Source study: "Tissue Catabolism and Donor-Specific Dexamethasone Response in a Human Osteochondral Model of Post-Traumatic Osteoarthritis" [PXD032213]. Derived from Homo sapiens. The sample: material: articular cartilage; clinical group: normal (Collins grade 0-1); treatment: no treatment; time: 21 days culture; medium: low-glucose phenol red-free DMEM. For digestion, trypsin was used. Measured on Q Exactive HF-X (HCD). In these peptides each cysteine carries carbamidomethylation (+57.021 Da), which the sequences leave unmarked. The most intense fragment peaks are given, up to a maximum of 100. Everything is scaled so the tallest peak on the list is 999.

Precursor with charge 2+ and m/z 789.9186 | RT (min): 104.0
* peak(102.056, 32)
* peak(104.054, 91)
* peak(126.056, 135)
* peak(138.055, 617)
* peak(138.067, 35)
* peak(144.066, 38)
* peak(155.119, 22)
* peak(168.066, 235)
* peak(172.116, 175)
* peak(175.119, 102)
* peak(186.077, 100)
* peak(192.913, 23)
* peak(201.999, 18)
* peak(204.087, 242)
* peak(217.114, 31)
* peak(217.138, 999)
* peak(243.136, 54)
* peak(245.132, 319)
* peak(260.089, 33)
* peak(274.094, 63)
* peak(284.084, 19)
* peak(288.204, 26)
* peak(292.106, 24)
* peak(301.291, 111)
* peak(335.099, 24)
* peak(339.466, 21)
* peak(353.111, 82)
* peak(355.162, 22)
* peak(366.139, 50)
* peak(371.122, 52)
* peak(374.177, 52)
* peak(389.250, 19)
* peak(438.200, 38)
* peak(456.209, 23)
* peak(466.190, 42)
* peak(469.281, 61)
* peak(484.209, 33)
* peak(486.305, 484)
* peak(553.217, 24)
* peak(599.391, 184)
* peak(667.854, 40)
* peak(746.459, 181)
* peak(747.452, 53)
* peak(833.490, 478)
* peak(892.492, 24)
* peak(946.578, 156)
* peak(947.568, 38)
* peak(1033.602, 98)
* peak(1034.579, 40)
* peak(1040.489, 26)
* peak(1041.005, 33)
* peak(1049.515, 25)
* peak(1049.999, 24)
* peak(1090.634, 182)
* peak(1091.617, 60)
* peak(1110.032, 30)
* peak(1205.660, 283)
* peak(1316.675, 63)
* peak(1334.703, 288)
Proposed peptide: MIEN[Deamidated]GSLSFLPTLR [about even, 40%]; something unlisted [about even, 60%]
Peaks accounted for:
imm(E) 102.056
imm(M) 104.054
y1 175.119
a2 217.138
internal IE 243.136
b2 245.132
internal N[Deamidated]GS 260.089
y2 288.204
b3 374.177
y3 389.250
y4-17 469.281
y4 486.305
y5 599.391
y12^2 667.854
y6 746.459
y7 833.490
y8 946.578
y9 1033.602
y10 1090.634
y11 1205.660
y12-18 1316.675
y12 1334.703